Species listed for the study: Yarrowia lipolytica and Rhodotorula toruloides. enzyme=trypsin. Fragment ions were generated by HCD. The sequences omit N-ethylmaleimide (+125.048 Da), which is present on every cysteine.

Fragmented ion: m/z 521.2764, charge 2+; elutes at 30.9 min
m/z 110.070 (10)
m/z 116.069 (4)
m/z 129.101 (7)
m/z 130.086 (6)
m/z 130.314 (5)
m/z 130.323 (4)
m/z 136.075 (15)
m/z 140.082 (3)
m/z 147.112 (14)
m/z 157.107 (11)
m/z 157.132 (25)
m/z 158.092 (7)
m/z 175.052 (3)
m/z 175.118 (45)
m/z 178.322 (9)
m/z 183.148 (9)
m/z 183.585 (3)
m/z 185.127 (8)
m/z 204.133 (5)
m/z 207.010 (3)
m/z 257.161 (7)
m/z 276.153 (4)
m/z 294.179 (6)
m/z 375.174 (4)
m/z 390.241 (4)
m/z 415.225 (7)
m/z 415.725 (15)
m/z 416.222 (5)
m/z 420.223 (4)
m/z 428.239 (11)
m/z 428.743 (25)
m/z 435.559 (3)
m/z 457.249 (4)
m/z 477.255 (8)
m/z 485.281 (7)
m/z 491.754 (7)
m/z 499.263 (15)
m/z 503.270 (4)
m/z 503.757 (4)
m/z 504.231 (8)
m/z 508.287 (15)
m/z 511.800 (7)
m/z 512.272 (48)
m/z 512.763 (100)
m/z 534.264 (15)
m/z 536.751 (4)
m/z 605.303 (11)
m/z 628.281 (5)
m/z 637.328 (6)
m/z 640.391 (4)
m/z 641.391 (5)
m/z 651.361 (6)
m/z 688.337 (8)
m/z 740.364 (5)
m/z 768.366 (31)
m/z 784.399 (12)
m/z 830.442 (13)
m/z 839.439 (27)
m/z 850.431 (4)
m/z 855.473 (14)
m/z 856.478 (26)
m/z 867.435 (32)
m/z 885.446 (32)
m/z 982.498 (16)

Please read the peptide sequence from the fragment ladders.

Precursor at m/z 521.2764 and 2+, hence neutral mass 1040.538 Da.

Reading from the C-terminal end, the y series starts at water plus a proton (19.018):
y1 175.118: +156.100 = R
y(n) 508.287: +333.169 = a gap of unknown composition
y(n) 637.328: +129.041 = E
y(n) 784.399: +147.071 = F
y(n) 885.446: +101.047 = T
Remaining mass between the last y ion and MH+: 156.10 = R

b series from the N-terminal end, starting value H+ (1.007):
b(n) 534.264: +533.257 = a gap of unknown composition
b(n) 605.303: +71.039 = A
b(n) 768.366: +163.063 = Y
b(n) 867.435: +99.069 = V
From the end of the b ladder to the whole peptide (MH+, less water): 156.10 = R

Match = RTFEAYVR, mass (calc.) = 1040.540 Da.

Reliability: confident
Labelled peaks: 512.763: precursor-NH3^2+, 512.272: precursor-H2O^2+, 175.118: y(1), 885.446: y(7), 867.435: b(7), 768.366: b(6), 839.439: a(7), 508.287: y(4), 136.075: imm Y, 534.264: b(4), 784.399: y(6), 605.303: b(5), 157.107: y(1)-H2O, 257.161: y(2)-NH3, 158.092: y(1)-NH3, 637.328: y(5), 420.223: y(3)-NH3